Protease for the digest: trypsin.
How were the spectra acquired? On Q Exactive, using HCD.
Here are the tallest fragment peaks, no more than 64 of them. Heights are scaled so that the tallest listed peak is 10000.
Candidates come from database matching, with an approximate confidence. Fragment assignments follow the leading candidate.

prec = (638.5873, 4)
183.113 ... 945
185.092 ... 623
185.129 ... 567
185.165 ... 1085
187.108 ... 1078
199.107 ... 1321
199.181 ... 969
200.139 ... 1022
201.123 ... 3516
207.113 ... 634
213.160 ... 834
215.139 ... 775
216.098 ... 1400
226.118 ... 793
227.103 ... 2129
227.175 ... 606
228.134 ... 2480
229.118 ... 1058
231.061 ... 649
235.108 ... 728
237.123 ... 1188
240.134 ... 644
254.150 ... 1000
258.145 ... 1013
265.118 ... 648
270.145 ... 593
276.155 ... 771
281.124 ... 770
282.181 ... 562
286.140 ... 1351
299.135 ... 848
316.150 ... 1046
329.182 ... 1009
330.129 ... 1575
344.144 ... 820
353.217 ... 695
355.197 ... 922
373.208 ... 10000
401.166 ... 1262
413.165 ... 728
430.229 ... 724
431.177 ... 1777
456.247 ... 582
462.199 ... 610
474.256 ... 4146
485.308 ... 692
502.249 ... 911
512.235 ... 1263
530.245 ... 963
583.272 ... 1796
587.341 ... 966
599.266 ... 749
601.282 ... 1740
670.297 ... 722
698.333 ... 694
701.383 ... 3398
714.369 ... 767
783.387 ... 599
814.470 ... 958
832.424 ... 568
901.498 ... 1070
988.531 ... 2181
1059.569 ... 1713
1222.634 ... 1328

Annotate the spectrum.
ion	m/z
y2	276.155
y3	373.208
y3++	187.108
y4	474.256
y5	587.341
y6	701.383
y7	814.470
y8	901.498
y9	988.531
y10	1059.569
y11	1222.634
b2	201.123
b3	316.150
b4	431.177
b5	530.245
b6	601.282
b7	714.369
y2-H2O	258.145
y3-H2O	355.197
y4-H2O	456.247
y4-NH3++	229.118
b2-H2O	183.113
b4-H2O	413.165
b5-H2O	512.235
b6-H2O	583.272
b8-H2O	783.387
a5	502.249
int AL	185.129
int VI-CO	185.165
int TP	199.107
int IN-CO	200.139
int YA-CO	207.113
int VI	213.160
int LT	215.139
int NT	216.098
int PE	227.103
int IN	228.134
int DD	231.061
int YA	235.108
int TY-CO	237.123
int TY	265.118
int DVA	286.140
int INT	329.182
int DDV	330.129
int LDD	344.144
int DDVA	401.166
int INTT	430.229

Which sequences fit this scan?
SLDDVALSVINTTYASSLNLTPEK 0.99

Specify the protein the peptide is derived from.
Lipoprotein (metQ, B6EHZ4), residues 190 to 213.

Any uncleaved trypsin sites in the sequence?
Zero missed sites.